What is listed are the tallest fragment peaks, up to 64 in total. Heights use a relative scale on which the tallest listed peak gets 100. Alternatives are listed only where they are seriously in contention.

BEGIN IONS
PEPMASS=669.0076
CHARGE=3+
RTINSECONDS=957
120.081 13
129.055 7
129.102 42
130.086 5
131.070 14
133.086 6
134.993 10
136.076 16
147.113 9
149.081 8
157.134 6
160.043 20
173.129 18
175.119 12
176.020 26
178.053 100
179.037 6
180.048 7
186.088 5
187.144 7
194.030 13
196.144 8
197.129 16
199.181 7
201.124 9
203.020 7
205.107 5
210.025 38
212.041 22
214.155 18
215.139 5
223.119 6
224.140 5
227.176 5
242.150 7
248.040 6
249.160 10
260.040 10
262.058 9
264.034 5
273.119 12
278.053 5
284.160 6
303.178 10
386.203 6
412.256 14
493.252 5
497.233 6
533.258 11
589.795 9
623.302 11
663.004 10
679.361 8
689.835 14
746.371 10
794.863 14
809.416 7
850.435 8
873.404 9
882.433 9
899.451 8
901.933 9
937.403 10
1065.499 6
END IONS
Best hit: QLSGQLAELKEQM(+15.99)TEQR
Confidence: 99%
Modifications: oxidation on M13
Calculated mass: 2003.9946 Da
Matched intensity: 20%
Source protein: Inositol 1,4,5-trisphosphate-gated calcium channel ITPR2 (Itpr2, Q9Z329)
Protein positions: 2662-2678
Neutral mass: 2004.001 Da
Explained peaks:
175.119,y1
214.155,a2
224.140,b2-H2O
242.150,b2
303.178,y2
386.203,b4
497.233,b5-NH3
589.795,y9++
663.004,precursor-H2O+++
689.835,y11++
746.371,y12++
809.416,b8-H2O
850.435,y15-CH4SO++
873.404,y7-CH4SO
882.433,y15++
937.403,y7
1065.499,y8

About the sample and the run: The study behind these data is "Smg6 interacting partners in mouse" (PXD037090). The sample derives from Mus musculus. The sample: material: testis lysate; treatment: immunoprecipitation with anti-SMG7. Protein digestion was performed with trypsin. These are HCD spectra acquired on LTQ Orbitrap Elite.